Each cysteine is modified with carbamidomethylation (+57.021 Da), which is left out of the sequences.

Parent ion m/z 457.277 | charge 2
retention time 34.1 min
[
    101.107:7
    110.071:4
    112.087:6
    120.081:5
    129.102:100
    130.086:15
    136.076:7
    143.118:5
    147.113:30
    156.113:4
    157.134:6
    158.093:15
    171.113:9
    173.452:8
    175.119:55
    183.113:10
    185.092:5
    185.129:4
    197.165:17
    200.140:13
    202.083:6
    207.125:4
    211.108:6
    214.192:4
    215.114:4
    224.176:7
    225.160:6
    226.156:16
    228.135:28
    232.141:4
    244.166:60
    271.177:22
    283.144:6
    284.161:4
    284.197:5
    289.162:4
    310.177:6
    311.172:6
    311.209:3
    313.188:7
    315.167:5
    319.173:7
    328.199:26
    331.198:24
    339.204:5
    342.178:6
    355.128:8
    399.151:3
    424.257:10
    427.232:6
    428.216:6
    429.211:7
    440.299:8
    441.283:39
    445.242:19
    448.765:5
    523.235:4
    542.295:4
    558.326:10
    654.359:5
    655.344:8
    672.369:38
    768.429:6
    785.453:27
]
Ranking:
#1 KLNINSPK | 99%
Molecular formula: C40H72N12O12
Theoretical neutral mass: 912.5393 Da
Matched intensity: 52%
Species: Fusobacterium nucleatum
Precursor neutral mass: 912.539 Da
Order not shown by the fragments: none
Assigned peaks: a1 101.107, y1-18 129.102, y1-17 130.086, y1 147.113, a2 214.192, b2-18 224.176, b2-17 225.160, b4-18^2 226.156, y2 244.166, y3-18 313.188, int(INS) 315.167, y3 331.198, b3-17 339.204, int(NIN) 342.178, y4-18 427.232, y4-17 428.216, int(NINS) 429.211, y4 445.242, parent-17^2 448.765, y5 558.326, y6-18 654.359, y6-17 655.344, y6 672.369, y7-17 768.429, y7 785.453

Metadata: The sample under study is from Fusobacterium nucleatum subsp. nucleatum ATCC 23726. The sample: strain: ATCC 23726; material: cells; genome: NZ_CP028109.1. Proteins were proteolysed with trypsin. MS/MS on Orbitrap Fusion, fragmentation by HCD.